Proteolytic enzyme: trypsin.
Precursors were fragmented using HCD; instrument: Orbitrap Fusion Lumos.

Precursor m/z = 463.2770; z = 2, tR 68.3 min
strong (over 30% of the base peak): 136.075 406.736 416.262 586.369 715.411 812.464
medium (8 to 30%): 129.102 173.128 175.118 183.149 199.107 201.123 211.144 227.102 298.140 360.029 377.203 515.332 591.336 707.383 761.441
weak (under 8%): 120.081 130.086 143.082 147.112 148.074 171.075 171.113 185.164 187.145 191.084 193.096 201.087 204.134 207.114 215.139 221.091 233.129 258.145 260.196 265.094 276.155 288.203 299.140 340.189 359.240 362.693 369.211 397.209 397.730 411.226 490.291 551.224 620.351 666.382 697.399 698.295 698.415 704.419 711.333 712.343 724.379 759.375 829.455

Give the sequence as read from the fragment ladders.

The precursor has m/z 463.2770 and charge 2+, which gives a neutral mass of 924.539 Da.

y ladder, starting at 19.018 for water plus a proton, read from the C-terminus:
y1 175.118: +156.100 = R
y2 288.203: +113.085 = L/I
y3 359.240: +71.037 = A
y4 416.262: +57.022 = G
y5 515.332: +99.070 = V
y6 586.369: +71.037 = A
y7 715.411: +129.042 = E
y8 812.464: +97.053 = P
MH+ - last y ion: 113.08 = L/I

b series, reading in from the N-terminus, initial value a proton (1.007):
b2 211.144: +210.137 = possibly L/I + P
b3 340.189: +129.045 = E
b4 411.226: +71.037 = A

The matched peptide reads LPEAVGAIR and has a calculated mass of 924.539 Da. Caveat: nothing in these steps tells L from I.

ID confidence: 99%
Fragment matches:
m/z 406.736: y8 2+
m/z 715.411: y7
m/z 586.369: y6
m/z 416.262: y4
m/z 812.464: y8
m/z 227.102: internal PE
m/z 515.332: y5
m/z 199.107: internal PE-CO
m/z 298.140: internal PEA
m/z 175.118: y1
m/z 183.149: a2
m/z 211.144: b2
m/z 397.209: internal PEAV
m/z 397.730: y8-H2O 2+
m/z 697.399: y7-H2O
m/z 171.113: internal AV
m/z 411.226: b4
m/z 288.203: y2
m/z 359.240: y3
m/z 340.189: b3
m/z 201.087: internal EA